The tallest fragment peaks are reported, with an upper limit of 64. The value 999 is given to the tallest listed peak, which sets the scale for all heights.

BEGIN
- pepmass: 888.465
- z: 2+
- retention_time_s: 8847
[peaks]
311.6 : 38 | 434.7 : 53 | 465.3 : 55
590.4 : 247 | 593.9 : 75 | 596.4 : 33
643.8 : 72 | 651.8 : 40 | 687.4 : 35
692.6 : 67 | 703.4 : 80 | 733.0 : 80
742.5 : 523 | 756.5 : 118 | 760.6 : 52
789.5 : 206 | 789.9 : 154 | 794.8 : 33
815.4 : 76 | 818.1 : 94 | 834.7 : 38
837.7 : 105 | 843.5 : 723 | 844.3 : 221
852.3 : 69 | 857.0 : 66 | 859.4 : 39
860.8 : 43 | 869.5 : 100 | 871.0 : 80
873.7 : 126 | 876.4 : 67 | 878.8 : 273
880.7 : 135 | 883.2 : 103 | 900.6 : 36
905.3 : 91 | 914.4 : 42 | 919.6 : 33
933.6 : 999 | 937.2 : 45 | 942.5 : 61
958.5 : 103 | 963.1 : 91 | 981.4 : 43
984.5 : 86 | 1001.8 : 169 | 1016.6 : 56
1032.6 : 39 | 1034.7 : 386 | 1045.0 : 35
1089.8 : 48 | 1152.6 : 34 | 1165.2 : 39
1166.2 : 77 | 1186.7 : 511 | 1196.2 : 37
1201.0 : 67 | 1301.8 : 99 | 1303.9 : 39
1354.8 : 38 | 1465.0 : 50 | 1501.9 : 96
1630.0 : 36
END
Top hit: VVIYDPFVTPEQIQK - 99%
Mods: none | Elemental formula: C84H130N18O24 | Theoretical neutral mass: 1774.9505 Da | Intensity explained: 57% | From protein: D-3-phosphoglycerate dehydrogenase (serA_1, A0A5K7ZCU7) | Precursor neutral mass: 1774.915 Da | Residues the ladder does not order: P10-I13
Assignments: 590.4 -> b5 | 593.9 -> y10++ | 687.4 -> b6 | 733.0 -> y12++ | 742.5 -> y6 | 789.5 -> y13++ | 834.7 -> b7 | 843.5 -> y7 | 844.3 -> y7 13C | 933.6 -> b8 | 942.5 -> y8 | 1016.6 -> b9-H2O | 1034.7 -> b9 | 1089.8 -> y9 | 1186.7 -> y10 | 1301.8 -> y11 | 1501.9 -> b13 | 1630.0 -> b14

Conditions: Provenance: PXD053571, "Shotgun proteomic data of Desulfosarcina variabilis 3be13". Species sampled: Desulfosarcina variabilis str. Montpellier. Desulfosarcina variabilis 3be13, a sulfate-reducing bacterium, was grown on different organic substrates and analysed by shotgun proteomics. The design compares protein abundance across substrate adaptation conditions with biological replicates. Cleaved with trypsin. Measured on Bruker Daltonics amaZon series. Low-resolution MS/MS; allow 0.5 m/z on fragment masses.